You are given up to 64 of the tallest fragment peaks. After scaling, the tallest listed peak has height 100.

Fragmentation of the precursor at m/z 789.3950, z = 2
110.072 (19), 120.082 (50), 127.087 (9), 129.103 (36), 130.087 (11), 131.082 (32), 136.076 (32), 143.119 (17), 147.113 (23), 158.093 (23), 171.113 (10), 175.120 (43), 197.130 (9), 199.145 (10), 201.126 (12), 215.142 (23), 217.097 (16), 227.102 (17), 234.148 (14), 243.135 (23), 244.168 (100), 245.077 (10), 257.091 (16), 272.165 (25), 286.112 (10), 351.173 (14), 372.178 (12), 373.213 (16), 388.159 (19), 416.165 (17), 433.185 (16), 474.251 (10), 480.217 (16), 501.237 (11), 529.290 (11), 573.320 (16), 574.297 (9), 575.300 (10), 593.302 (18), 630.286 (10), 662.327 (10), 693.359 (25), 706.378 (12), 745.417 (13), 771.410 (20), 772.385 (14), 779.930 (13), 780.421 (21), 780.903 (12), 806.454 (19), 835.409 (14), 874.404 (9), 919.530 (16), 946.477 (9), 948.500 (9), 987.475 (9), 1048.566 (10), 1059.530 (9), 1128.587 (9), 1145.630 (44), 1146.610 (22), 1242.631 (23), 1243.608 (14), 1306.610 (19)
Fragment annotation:
| m/z | ion |
|---|---|
| 147.113 | y1 |
| 351.173 | y3 |
| 480.217 | y4 |
| 593.302 | y5 |
| 706.378 | y6 |
| 835.409 | y7 |
| 948.500 | y8 |
| 1306.610 | y11 |
| 272.165 | b2 |
| 501.237 | b4 |
| 630.286 | b5 |
| 129.103 | y1-18 |
| 130.087 | y1-17 |
| 575.300 | y5-18 |
| 1059.530 | y9-18 |
| 1128.587 | y10-64 |
| 1242.631 | y11-64 |
| 131.082 | a1 |
| 244.168 | a2 |
| 372.178 | int(ELE) |
Likeliest peptide: [Carbamidomethyl]-TLNDELEIIEGM[Oxidation]K
Probability correct: 35%
Other possibilities: TLND[Carbamidomethyl]ELEIIEGM[Oxidation]K - 30%
Same sequence; the site is what is uncertain.

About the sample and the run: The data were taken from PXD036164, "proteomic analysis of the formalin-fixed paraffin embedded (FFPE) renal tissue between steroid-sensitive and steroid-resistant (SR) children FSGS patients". The sample was prepared from Homo sapiens. The sample: material: kidney biopsy, formalin-fixed paraffin-embedded; clinical group: focal segmental glomerulosclerosis (children). Protease used: trypsin. Which instrument and fragmentation? Q Exactive HF and HCD.